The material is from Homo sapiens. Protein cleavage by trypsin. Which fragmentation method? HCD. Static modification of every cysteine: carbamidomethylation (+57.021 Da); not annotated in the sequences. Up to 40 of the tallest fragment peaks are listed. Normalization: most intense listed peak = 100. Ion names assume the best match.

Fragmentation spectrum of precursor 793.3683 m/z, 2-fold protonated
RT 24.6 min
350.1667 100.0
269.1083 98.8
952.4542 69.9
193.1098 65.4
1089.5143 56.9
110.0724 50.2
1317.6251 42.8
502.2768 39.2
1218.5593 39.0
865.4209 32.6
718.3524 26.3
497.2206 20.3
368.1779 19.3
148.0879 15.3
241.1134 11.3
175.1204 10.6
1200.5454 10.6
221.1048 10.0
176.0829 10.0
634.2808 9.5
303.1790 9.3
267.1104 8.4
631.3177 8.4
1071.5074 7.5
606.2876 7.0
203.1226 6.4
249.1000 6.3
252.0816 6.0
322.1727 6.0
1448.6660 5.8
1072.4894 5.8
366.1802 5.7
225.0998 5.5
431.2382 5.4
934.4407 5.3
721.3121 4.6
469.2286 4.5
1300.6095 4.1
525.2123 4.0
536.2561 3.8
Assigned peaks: y1+ 175.1204; y3+ 303.1790; y4+ 431.2382; y5+ 502.2768; y6+ 631.3177; y7+ 718.3524; y8+ 865.4209; y9+ 952.4542; y10+ 1089.5143; y11+ 1218.5593; y12+ 1317.6251; y13+ 1448.6660; b2+ 269.1083; b3+ 368.1779; b4+ 497.2206; b5+ 634.2808; b6+ 721.3121; y9-H2O+ 934.4407; y10-H2O+ 1071.5074; y10-NH3+ 1072.4894; y10-H2O++ 536.2561; y11-H2O+ 1200.5454; y12-NH3+ 1300.6095; b3-H2O+ 350.1667; a2+ 241.1134; a4+ 469.2286; a5+ 606.2876; internal-HS 225.0998; internal-EH-H2O 249.1000; internal-EH 267.1104; internal-VEH 366.1802; imm. H 110.0724
Ranked matches:
1. HMVEHSFSEAQGAR | 99%
Modifications: none; Calculated mass: 1584.7103 Da; Precursor mass error: +7.4 ppm; Taxon: Homo sapiens; Stretches of unproven order: G12-A13